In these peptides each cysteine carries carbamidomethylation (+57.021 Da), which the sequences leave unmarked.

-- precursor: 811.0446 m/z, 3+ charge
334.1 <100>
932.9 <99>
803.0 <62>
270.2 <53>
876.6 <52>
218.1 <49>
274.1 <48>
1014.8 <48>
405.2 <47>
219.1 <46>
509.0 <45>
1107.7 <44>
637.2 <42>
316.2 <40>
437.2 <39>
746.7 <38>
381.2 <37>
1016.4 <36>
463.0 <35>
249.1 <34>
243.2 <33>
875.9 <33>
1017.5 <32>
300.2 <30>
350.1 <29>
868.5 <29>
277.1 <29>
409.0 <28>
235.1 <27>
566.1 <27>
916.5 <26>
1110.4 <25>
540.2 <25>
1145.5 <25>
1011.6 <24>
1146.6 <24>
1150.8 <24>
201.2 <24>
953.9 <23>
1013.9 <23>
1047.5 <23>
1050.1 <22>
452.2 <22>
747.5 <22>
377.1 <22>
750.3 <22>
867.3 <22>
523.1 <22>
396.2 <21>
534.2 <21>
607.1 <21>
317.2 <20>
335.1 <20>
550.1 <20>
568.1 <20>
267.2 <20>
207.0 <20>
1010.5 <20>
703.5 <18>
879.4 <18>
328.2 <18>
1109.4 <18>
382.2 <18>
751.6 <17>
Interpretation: MSDAYIEESFLEHELANAYAK 99%
Mods: none
Formula: C108H159N25O37S
Calculated mass: 2430.1049 Da
Error: +2.9 ppm
Bond coverage: 16 of 20
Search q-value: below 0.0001
Organism: Bacillus subtilis
Peak identities: 218.1 is y2, 334.1 is b3, 381.2 is y3, 405.2 is b4, 452.2 is y4, 509.0 is y9++, 540.2 is a5, 550.1 is b5-H2O, 566.1 is y5, 568.1 is b5, 637.2 is y6, 703.5 is y12++, 746.7 is y13++, 750.3 is y7, 875.9 is y15++, 879.4 is y8, 932.9 is y16++, 1013.9 is y17++, 1016.4 is y9, 1107.7 is b19++, 1145.5 is y10, 1150.8 is y20++

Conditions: Sample organism: Bacillus subtilis subsp. subtilis NCIB 3610 = ATCC 6051 = DSM 10. The sample: strain: NCIB 3610; material: pellicle biofilm cells; time: 28 h. The peptides come from proteins digested with trypsin. Fragmentation technique: HCD. Fragments were measured at unit resolution, so match them within 0.5 m/z.